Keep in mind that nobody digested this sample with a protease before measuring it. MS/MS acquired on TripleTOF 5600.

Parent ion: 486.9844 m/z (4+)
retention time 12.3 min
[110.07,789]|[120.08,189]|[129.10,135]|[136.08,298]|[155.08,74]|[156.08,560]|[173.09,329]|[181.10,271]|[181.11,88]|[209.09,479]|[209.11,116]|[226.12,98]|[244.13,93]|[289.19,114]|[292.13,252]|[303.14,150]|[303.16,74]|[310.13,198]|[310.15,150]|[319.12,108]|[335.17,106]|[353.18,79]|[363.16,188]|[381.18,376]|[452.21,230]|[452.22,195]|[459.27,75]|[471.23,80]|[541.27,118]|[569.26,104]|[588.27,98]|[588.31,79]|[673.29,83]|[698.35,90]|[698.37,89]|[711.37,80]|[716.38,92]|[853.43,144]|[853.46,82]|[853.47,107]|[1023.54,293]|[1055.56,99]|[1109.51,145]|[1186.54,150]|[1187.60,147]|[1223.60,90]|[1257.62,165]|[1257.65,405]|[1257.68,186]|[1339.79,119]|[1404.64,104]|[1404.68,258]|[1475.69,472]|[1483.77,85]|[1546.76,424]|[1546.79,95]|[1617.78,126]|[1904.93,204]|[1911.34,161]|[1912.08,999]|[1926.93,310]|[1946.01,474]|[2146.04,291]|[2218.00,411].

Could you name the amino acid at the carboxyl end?
Histidine, i.e. H.

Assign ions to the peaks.
y1 +H = 156.08, y5 = 588.27, y6 +K = 716.38, y7 +H = 853.43, y9 +GL = 1023.54, y11 +AY = 1257.65, y12 +M(ox) = 1404.68, y13 +A = 1475.69, y14 +A = 1546.76, y15 +A = 1617.78, b6 = 541.27, y6-18 = 698.37, b2-18 = 209.09, b3-18 = 310.13, b4-18 = 381.18, b5-18 = 452.21, int. TA-18 = 155.08, int. TA = 173.09, int. AYG = 292.13, int. HKAD = 452.22, imm(H) = 110.07, imm(F) = 120.08, imm(Y) = 136.08

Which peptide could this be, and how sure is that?
* EPTAAAM(ox)AYGLHKADVFH (99%)

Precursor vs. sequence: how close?
Calculated m/z: 486.9873; error: -5.9 ppm.

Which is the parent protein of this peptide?
Heat shock 70 kDa protein 13 (HSPA13, P48723), residues 203 to 220.